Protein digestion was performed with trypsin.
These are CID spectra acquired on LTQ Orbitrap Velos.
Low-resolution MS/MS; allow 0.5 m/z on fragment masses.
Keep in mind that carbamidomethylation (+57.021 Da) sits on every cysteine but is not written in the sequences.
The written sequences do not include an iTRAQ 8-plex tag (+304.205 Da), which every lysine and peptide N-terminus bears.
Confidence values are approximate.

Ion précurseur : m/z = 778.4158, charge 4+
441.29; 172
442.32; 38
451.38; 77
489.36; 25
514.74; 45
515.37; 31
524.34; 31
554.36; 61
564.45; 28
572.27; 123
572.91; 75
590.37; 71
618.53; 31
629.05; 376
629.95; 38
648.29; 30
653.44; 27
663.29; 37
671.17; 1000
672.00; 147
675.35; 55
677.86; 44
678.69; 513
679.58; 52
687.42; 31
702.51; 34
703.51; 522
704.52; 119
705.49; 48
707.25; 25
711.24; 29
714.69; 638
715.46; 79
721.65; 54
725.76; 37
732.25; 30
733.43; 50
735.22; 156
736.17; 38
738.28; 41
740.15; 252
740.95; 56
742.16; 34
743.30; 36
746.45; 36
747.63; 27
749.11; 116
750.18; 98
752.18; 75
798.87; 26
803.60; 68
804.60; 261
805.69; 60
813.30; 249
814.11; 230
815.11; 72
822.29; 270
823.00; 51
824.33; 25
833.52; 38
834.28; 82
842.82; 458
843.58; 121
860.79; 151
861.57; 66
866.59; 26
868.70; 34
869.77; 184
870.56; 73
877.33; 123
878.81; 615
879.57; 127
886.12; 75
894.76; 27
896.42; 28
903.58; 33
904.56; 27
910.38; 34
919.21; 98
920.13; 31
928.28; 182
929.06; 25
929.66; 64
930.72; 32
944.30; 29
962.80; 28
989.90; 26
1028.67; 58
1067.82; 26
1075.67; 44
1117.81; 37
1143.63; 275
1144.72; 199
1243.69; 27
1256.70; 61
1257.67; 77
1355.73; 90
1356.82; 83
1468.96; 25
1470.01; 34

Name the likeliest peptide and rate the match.
GLDIPEVDLVIQSSPPQDVESYIHR, 0.99

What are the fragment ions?
b3-H2O or b8++ (572.27) | b3 (590.37) | b9++ (629.05) | y11++ (671.17) | y5 (675.35) | b10++ (678.69) | b4 (703.51) | b4 13C (704.52) | y12++ (714.69) | b11++ (735.22) | y13-H2O++ (749.11) | y6 (804.60) | y6 13C (805.69) | y14++ (822.29) | b13++ (842.82) | y15-H2O++ (869.77) | b14-H2O++ (877.33) | y15++ (878.81) | y7 (903.58) | y16-H2O++ (919.21) | y16++ (928.28) | b6 (929.66) | b6 13C (930.72) | b7 (1028.67) | b8 (1143.63) | b8 13C (1144.72) | y10 (1243.69) | b9 (1256.70) | b10 (1355.73) | b10 13C (1356.82)

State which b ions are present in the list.
b3, b4, b6, b7, b8, b9, b10, b11 and b13.